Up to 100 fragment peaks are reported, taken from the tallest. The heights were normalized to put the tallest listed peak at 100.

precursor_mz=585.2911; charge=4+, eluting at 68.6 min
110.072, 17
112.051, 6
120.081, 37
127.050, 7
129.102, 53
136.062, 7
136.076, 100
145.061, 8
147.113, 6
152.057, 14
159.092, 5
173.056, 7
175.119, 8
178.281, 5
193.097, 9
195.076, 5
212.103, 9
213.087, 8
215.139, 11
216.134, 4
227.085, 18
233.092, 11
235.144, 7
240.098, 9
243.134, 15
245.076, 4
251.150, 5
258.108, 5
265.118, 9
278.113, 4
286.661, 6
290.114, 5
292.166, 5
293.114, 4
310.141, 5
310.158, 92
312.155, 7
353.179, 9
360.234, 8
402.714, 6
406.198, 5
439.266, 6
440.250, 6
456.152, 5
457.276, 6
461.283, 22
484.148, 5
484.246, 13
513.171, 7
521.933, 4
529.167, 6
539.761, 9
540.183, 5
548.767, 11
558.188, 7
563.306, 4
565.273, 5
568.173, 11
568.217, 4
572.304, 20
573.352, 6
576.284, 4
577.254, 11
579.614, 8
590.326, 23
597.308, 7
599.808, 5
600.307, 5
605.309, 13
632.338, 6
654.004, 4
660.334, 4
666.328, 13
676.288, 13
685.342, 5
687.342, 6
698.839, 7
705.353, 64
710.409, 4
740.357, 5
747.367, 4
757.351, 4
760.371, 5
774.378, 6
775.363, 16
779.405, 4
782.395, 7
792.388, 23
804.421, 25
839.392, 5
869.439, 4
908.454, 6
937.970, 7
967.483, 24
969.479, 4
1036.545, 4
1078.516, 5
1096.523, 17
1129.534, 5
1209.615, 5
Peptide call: DGYKPDVK(bio)IEYVDETGRK
Confidence: 0.90
Other contenders: n/a
PTMs: biotinylation on K8
Molecular formula: C103H160N26O34S
Monoisotopic mass: 2337.1311 Da
Error: +1.8 ppm
Explained intensity: 55%
Cleavages seen: 13 of 17
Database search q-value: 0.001
Source protein: U4/U6.U5 tri-snRNP-associated protein 1 (Sart1, Q9Z315)
Taxon: Mus musculus
Order taken from the database: D1-G2, Y3-K4, P5-D6, G16-R17
Ion assignments:
129.102  y1-H2O
136.076  Y immonium
145.061  a2
147.113  y1
173.056  b2
213.087  int PD
215.139  int IE-CO
243.134  int IE
245.076  int DE
265.118  int EY-CO
286.661  y5-H2O^2
292.166  int YK
293.114  int EY
312.155  int PDV
353.179  y6^2
360.234  y3
402.714  y7^2
406.198  int IEY
440.250  int KPDV
461.283  y4
484.246  y8^2
521.933  y11^3
539.761  y9-H2O^2
548.767  y9^2
565.273  b8^2
590.326  y5
597.308  int K(bio)IE
605.309  y10^2
666.328  int PDVK(bio)
676.288  b6
687.342  y6-H2O
705.353  y6
747.367  a7
757.351  b7-H2O
760.371  int K(bio)IEY
775.363  b7
782.395  y11^2
804.421  y7
908.454  int PDVK(bio)IE
937.970  y14^2
967.483  y8
1078.516  y9-H2O
1096.523  y9
1129.534  b8
1209.615  y10

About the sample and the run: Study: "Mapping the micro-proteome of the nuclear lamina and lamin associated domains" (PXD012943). Organism: Mus musculus. The protease used was trypsin. The mass spectrometer used was LTQ Orbitrap, with HCD as the fragmentation method.